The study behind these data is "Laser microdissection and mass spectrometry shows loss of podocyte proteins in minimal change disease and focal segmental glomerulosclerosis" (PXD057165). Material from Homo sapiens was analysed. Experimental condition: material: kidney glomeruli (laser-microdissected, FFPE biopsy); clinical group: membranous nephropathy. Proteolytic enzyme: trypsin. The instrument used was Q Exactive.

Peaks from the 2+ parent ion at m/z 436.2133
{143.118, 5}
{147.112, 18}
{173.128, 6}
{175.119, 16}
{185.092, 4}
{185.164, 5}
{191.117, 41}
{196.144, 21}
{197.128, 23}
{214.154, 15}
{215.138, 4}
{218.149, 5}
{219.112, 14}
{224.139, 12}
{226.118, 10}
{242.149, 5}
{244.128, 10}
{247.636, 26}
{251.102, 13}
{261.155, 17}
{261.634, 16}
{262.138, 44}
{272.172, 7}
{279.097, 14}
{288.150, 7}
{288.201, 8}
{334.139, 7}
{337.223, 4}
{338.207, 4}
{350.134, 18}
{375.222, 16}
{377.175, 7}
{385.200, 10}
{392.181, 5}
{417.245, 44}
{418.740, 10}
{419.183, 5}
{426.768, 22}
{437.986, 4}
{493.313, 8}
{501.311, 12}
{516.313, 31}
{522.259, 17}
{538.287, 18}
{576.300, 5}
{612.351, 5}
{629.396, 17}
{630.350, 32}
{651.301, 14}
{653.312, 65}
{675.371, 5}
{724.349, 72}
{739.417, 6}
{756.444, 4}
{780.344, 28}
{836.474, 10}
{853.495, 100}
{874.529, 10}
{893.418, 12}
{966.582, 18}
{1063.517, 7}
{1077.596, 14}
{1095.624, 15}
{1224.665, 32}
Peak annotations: 147.112 is y1 +K, 262.138 is y2 +D, 375.222 is y3 +I, 538.287 is y4 +Y, 653.312 is y5 +N[Deamidated], 724.349 is y6 +A, 219.112 is b2 +FA, 334.139 is b3 +N[Deamidated], 244.128 is y2-18, 191.117 is a2, 350.134 is internal AN[Deamidated]Y, 392.181 is internal N[Deamidated]YI
Sequence: FAN[Deamidated]YIDK
Estimated confidence: 99%
Competing matches: none in contention
Chemical formula: C41H58N8O13
Error: -0.3 ppm
Matched intensity: 30%
Bonds covered: 6 of 6
Source protein: Vimentin (VIM, P08670)
Measured neutral mass: 870.412 Da
Residues whose order the peaks leave open: none